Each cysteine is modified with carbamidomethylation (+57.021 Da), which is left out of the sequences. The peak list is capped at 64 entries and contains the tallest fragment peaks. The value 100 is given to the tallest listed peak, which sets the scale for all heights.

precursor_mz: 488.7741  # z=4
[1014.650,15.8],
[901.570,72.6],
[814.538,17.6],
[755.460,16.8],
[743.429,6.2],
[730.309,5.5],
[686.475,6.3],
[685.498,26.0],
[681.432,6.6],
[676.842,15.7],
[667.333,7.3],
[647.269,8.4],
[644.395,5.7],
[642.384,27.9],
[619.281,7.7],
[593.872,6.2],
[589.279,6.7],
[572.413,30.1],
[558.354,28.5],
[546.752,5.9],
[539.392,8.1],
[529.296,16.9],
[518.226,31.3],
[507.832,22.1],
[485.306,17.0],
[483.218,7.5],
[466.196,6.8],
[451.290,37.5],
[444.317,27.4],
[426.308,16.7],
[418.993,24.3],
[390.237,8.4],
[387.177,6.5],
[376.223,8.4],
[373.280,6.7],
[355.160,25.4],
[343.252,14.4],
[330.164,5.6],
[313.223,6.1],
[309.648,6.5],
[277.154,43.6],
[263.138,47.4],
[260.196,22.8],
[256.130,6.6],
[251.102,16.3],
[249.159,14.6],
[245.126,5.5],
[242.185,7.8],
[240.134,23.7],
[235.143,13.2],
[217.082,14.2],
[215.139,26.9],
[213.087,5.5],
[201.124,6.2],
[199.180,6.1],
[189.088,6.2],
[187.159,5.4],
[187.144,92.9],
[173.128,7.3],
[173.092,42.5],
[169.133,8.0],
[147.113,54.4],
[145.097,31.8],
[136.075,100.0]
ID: QKDYETATLSEIKALLK isolated at M+1 (90%)
Calculated monoisotopic mass: 1950.0674 Da
Intensity explained: 68%
Protein match: Alpha-actinin-1 (ACTN1, P12814)
Position in protein: 419-435
Precursor neutral mass: 1951.067 Da (M+1 peak)
Residues the ladder does not order: Q1-E5
Fragment annotation: [(136.075, "imm(Y)"), (145.097, "int(TA-28)"), (147.113, "y1"), (173.092, "int(TA)"), (173.128, "int(LS-28)"), (187.144, "y3^2"), (189.088, "int(SE-28)"), (201.124, "int(LS)"), (215.139, "int(TL)"), (217.082, "int(SE)"), (240.134, "b2-17"), (242.185, "y2-18"), (260.196, "y2"), (313.223, "int(IKA)"), (330.164, "int(LSE)"), (343.252, "y6^2"), (355.160, "b3-17"), (373.280, "y3"), (426.308, "y4-18"), (444.317, "y4"), (451.290, "y8^2"), (507.832, "y9^2"), (518.226, "b4-17"), (558.354, "y10^2"), (572.413, "y5"), (593.872, "y11^2"), (644.395, "y12^2"), (647.269, "b5-17"), (685.498, "y6"), (814.538, "y7"), (901.570, "y8"), (1014.650, "y9")]

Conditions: organism=Homo sapiens. Experimental condition: clinical group: rheumatoid arthritis; material: CD8+ T cells; method: LC-MS/MS Q Exactive. The proteins were cleaved with trypsin. Tandem mass spectra were obtained by HCD.